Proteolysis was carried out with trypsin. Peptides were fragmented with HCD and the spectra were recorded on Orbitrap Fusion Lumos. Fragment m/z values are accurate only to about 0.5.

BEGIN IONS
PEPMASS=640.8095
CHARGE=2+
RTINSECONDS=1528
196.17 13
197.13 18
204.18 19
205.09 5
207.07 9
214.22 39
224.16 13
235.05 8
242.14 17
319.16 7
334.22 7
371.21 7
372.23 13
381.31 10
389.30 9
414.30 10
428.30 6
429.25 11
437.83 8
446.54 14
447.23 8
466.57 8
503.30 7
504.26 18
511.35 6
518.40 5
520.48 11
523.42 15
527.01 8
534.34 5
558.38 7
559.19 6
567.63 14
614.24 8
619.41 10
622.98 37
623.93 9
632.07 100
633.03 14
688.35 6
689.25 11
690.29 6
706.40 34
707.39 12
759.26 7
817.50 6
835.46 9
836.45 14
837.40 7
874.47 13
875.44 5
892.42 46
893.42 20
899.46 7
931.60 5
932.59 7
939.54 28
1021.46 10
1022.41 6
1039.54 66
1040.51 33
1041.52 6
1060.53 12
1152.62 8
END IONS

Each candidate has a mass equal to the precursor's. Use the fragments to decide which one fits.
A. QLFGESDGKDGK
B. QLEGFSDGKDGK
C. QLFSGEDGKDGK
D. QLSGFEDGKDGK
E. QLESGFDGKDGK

Answer A: QLFGESDGKDGK. Matched b and y ions by option: 15 for A, 13 for B, 13 for C, 10 for D and 11 for E.

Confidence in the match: 99%
Fragment assignments: 204.18 = y2+, 214.22 = a2+, 224.16 = b2-H2O+, 242.14 = b2+, 319.16 = y3+, 371.21 = b3-H2O+, 372.23 = b3-NH3+, 389.30 = b3+, 428.30 = b4-H2O+, 429.25 = b4-NH3+ or y4-H2O+, 437.83 = y9-H2O++, 447.23 = y4+, 504.26 = y5+, 511.35 = y10-H2O++, 520.48 = y10++, 558.38 = b5-NH3+, 619.41 = y6+, 632.07 = parent-H2O++, 688.35 = y7-H2O+, 689.25 = y7-NH3+, 690.29 = y7-NH3+ isotope, 706.40 = y7+, 707.39 = y7+ isotope, 835.46 = y8+, 874.47 = y9-H2O+, 892.42 = y9+, 893.42 = y9+ isotope, 1021.46 = y10-H2O+, 1039.54 = y10+, 1040.51 = y10+ isotope, 1060.53 = b10-NH3+, 1152.62 = y11+